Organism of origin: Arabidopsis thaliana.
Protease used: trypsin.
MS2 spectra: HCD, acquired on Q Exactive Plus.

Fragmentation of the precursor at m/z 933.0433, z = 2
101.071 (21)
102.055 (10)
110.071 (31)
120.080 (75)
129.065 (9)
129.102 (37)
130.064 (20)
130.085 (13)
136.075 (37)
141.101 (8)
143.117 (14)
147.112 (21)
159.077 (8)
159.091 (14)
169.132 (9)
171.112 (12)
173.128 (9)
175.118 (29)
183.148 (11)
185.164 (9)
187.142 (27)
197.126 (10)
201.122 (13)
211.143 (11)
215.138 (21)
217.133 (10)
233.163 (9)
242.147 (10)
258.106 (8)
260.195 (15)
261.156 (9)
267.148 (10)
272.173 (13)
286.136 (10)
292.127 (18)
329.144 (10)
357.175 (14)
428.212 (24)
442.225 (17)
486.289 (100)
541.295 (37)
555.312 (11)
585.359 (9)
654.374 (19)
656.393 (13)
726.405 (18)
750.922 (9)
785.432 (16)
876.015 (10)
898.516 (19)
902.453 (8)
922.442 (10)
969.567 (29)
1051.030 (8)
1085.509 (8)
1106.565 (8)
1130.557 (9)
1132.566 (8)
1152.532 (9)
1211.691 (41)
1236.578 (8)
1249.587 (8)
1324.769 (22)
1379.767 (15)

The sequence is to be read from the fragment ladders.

The precursor at m/z 933.0433, charge 2+, has a neutral mass of 1864.072 Da.

In the y series, reading runs from the C-terminus and begins at water plus a proton (19.018):
y1 147.112: +128.094 = K
y2 260.195: +113.083 = L/I
y4 486.289: +226.094 = a gap consistent with E + P
y5 585.359: +99.070 = V
y6 656.393: +71.034 = A
y7 785.432: +129.039 = E
y8 898.516: +113.084 = L/I
y9 969.567: +71.051 = A
y ion 1211.691: +242.124 = a gap consistent with E + L/I, or K + N
y ion 1324.769: +113.078 = L/I
Difference between MH+ and the last y ion: 540.31 = an open gap

b ions: N-terminus first, starting mass one proton (1.007):
b2 171.112: +170.105 = a gap consistent with A + V, or G + L/I
b3 286.136: +115.024 = D
b4 357.175: +71.039 = A
b5 428.212: +71.037 = A
b6 541.295: +113.083 = L/I
b7 654.374: +113.079 = L/I
b ion 1379.767: +725.393 = an open gap

Combined: [170.105 Da]DAALL[242.124 Da]ALEAV[226.094 Da]LK. These steps give only the mass of each gap. Leu and Ile weigh the same, so both are written L.

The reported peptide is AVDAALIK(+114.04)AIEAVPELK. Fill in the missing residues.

- AV: calculated 170.106, observed 170.105
- K(+114.04): calculated 242.138, observed 242.124
- PE: calculated 226.095, observed 226.094
Peptide mass: 1864.067 Da (calculated).

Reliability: confident
Explained peaks: 147.112 is y1, 260.195 is y2, 486.289 is y4, 585.359 is y5, 656.393 is y6, 785.432 is y7, 898.516 is y8, 969.567 is y9, 1211.691 is y10, 1324.769 is y11, 171.112 is b2, 286.136 is b3, 357.175 is b4, 428.212 is b5, 541.295 is b6, 654.374 is b7, 1379.767 is b13, 129.102 is y1-H2O, 130.085 is y1-NH3, 143.117 is a2, 169.132 is int VP-CO, 197.126 is int VP, 258.106 is int DAA, 102.055 is Imm-E